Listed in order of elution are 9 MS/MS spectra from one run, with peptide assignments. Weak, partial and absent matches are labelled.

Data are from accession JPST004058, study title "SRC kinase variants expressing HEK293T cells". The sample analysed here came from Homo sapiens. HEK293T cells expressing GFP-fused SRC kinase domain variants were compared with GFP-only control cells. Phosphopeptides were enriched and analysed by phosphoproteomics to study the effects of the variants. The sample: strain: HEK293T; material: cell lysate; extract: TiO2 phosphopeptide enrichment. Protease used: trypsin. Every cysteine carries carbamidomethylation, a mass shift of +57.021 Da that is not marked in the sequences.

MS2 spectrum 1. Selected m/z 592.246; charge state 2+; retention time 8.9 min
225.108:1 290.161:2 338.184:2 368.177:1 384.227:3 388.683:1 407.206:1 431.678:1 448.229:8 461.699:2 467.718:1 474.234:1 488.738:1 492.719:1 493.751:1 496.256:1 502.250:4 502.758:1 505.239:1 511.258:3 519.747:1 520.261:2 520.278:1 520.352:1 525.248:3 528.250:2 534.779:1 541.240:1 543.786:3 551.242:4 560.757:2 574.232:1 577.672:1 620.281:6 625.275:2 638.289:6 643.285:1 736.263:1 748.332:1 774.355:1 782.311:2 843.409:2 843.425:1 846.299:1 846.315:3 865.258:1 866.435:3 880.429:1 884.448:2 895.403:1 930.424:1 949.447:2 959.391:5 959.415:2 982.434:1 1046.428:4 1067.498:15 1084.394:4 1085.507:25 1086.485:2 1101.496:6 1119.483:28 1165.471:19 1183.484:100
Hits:
  HSLSGSS(+79.97)PGM(+15.99)K, tentative
  HSLS(+79.97)GSSPGM(+15.99)K, doubtful
  HSLSGS(+79.97)SPGM(+15.99)K, doubtful
The peaks do not settle the modification site.
Fragment assignments (first sequence):
338.184  b3
368.177  b8-H3PO4²⁺
384.227  y4-CH4SO
407.206  b4-H2O
448.229  y4
638.289  b7-H3PO4
736.263  b7
748.332  y8-H3PO4
782.311  y8-CH4SO
846.299  y8
959.391  y9
982.434  y10-CH4SO
1046.428  y10
1183.484  precursor

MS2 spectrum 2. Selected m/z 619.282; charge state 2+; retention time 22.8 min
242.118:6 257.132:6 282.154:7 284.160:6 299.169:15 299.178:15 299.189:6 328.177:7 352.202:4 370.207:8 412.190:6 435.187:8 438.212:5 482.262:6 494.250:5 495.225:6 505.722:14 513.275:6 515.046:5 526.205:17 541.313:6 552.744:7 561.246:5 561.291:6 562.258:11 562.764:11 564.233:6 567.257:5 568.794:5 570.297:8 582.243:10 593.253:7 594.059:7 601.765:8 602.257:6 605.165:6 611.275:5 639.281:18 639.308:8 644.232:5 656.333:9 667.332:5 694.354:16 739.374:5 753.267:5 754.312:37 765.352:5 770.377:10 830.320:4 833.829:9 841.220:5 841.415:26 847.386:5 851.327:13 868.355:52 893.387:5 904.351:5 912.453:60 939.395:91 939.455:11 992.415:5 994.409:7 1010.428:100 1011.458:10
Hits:
  NLAANDLSPS(+79.97)R, tentative
  NLAANDLS(+79.97)PSR, tentative
The peaks do not settle the modification site.
Fragment assignments (first sequence):
299.169  b3
352.202  b4-H2O
370.207  b4
505.722  y9²⁺
513.275  y10-H3PO4²⁺
526.205  y4
541.313  y5-H3PO4
562.258  y10²⁺
562.764  y10²⁺+i
570.297  precursor-H3PO4²⁺
582.243  b6-NH3
639.281  y5
656.333  y6-H3PO4
694.354  b7-H2O
754.312  y6
770.377  y7-H3PO4
841.415  y8-H3PO4
851.327  y7-NH3
868.355  y7
912.453  y9-H3PO4
939.395  y8
992.415  y9-H2O
1010.428  y9

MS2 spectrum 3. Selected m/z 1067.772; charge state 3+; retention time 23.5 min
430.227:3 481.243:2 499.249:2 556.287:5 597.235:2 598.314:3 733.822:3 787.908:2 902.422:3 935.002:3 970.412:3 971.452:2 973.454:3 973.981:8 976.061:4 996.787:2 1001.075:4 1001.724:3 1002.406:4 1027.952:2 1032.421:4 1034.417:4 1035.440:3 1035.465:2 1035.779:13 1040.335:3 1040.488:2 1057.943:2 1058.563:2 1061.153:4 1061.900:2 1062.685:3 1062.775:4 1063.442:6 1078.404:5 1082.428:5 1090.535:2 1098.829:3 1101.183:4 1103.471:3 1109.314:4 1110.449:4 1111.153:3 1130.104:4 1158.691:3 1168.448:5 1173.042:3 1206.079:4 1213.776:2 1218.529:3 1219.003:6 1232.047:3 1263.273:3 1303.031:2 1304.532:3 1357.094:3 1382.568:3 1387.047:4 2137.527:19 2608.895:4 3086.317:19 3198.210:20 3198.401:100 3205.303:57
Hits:
  SLAASS(+79.97)PPPCSQPSQCPEEKPQESS(+79.97)PMK, tentative
  SLAASS(+79.97)PPPCSQPSQCPEEKPQES(+79.97)SPMK, doubtful
The peaks do not settle the modification site.
Fragment assignments (first sequence):
430.227  b5
499.249  b6-H3PO4
597.235  b6
733.822  y12²⁺
1303.031  y22²⁺

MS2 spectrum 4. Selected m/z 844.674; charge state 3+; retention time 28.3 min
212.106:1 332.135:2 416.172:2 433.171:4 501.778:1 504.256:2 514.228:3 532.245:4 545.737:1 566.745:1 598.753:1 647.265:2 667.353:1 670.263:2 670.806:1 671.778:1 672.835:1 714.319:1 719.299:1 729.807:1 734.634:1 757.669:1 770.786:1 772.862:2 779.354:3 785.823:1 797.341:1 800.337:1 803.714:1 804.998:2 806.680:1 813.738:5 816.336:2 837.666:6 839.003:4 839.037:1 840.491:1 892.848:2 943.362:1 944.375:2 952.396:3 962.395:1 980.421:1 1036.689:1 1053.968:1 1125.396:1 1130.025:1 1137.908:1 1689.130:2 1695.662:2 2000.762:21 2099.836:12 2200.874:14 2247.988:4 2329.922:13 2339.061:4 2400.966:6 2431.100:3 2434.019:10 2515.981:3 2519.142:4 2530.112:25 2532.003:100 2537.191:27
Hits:
  MAETVDTSEMVNGATEQRTS(+79.97)S(+79.97)K, doubtful
  MAETVDTSEMVNGAT(+79.97)EQRTSS(+79.97)K, doubtful
  MAETVDTSEMVNGATEQRT(+79.97)SS(+79.97)K, doubtful
  MAETVDTSEMVNGATEQRT(+79.97)S(+79.97)SK, doubtful
The peaks do not settle the modification site.
Fragment assignments (first sequence):
433.171  b4
514.228  b5-H2O
532.245  b5
647.265  b6
719.299  y12²⁺
800.337  y14-H3PO4²⁺
839.003  precursor-NH3³⁺
892.848  y15²⁺
943.362  y16²⁺
2000.762  y17
2099.836  y18
2200.874  y19
2329.922  y20
2400.966  y21
2532.003  precursor

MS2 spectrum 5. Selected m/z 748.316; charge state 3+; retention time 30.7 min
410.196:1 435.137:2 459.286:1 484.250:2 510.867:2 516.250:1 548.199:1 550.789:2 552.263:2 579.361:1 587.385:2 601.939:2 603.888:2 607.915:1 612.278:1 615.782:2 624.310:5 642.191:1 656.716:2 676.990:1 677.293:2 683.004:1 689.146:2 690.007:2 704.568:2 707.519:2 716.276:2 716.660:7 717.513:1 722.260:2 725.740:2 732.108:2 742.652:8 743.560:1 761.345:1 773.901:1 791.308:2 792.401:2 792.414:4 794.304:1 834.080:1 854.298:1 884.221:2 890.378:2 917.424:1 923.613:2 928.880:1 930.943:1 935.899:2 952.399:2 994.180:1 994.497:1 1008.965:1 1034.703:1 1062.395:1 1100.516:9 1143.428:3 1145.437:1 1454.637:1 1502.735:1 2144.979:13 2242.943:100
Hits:
  SES(+79.97)PFRETEPLVS(+79.97)PHQDK, doubtful
  S(+79.97)ESPFRETEPLVS(+79.97)PHQDK, doubtful
The peaks do not settle the modification site.
Fragment assignments (first sequence):
624.310  y5
677.293  b11²⁺
791.308  y6
792.401  y7-H3PO4
890.378  y7
1100.516  y9
1143.428  b9
2242.943  precursor

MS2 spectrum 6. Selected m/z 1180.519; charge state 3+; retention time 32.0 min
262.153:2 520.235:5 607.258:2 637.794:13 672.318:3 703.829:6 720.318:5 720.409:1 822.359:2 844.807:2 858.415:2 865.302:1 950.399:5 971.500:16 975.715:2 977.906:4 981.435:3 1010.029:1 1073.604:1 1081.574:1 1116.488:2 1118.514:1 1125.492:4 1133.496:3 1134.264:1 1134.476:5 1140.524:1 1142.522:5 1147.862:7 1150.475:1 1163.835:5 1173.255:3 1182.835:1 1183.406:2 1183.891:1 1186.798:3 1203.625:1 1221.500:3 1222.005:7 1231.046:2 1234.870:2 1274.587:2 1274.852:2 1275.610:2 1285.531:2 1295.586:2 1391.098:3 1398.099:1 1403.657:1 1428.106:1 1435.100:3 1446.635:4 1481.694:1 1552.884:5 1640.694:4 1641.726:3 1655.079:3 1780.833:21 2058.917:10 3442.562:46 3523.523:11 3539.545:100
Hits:
  APVSSTESVIQSNT(+79.97)PT(+79.97)PPPSQPLNETAEEESR, tentative
  APVSSTESVIQS(+79.97)NTPT(+79.97)PPPSQPLNETAEEESR, doubtful
  APVSSTESVIQS(+79.97)NT(+79.97)PTPPPSQPLNETAEEESR, doubtful
The peaks do not settle the modification site.
Fragment assignments (first sequence):
262.153  y2
520.235  y4
637.794  y11²⁺
672.318  b7
720.318  y6
858.415  b9
950.399  y8
971.500  b10
981.435  y17²⁺
1147.862  precursor-H3PO4³⁺
1274.587  y11
1391.098  y24²⁺
1780.833  y16
2058.917  y18
3539.545  precursor

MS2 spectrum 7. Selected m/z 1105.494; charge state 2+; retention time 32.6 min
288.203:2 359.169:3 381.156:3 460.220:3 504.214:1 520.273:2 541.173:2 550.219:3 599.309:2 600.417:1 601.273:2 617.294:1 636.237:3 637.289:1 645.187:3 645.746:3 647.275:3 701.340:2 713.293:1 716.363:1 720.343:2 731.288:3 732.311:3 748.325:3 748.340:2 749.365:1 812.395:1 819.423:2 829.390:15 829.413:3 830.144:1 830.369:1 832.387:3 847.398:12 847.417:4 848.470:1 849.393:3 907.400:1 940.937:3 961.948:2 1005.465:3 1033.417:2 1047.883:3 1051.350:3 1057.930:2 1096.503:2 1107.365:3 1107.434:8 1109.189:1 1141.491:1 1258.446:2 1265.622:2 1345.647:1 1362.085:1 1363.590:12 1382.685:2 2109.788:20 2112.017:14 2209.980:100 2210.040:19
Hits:
  NSSQSLMVPQSGSPEPES(+79.97)IR, leaning
  NSSQSLMVPQSGS(+79.97)PEPESIR, doubtful
The peaks do not settle the modification site.
Fragment assignments (first sequence):
288.203  y2
504.214  b5
617.294  b6
731.288  b7-NH3
748.325  b7
829.390  b8-H2O
830.369  b8-NH3
847.398  b8
907.400  y7
1033.417  y9-H2O
1096.503  precursor-H2O²⁺
1265.622  y12-H3PO4
1363.590  y12
2209.980  precursor

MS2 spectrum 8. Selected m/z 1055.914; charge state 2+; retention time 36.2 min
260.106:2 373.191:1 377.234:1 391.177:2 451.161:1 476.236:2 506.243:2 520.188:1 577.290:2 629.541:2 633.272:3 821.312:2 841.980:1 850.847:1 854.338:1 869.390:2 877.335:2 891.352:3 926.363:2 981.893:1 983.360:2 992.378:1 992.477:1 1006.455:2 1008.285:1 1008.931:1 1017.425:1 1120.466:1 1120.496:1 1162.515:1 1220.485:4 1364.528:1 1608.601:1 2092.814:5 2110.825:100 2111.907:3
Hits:
  MQMLEDEDDLAY(+79.97)AETEK, fairly confident
Fragment assignments:
260.106  b2
506.243  y4
577.290  y5
633.272  b5
877.335  b7
891.352  y7
926.363  y15²⁺
981.893  y16-NH3²⁺
992.378  b8
1220.485  b10
2110.825  precursor

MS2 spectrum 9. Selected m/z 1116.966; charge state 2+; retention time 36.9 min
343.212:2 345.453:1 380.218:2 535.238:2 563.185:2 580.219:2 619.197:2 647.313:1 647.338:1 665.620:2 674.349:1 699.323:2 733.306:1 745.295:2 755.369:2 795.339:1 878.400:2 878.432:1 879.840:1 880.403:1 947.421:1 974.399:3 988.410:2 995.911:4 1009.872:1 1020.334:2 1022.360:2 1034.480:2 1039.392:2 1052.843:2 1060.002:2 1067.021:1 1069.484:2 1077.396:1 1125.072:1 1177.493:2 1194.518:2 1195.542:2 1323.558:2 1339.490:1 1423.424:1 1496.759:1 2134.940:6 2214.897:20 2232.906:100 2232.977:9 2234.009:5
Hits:
  QNS(+79.97)LGCIGECGVDSGFEAPR, fairly confident
Fragment assignments:
343.212  y3
563.185  b5-NH3
580.219  b5
878.400  y8
995.911  y18²⁺
1022.360  b9-NH3
1034.480  y10
1039.392  b9
1177.493  y11-NH3
1194.518  y11
1323.558  y12
2232.906  precursor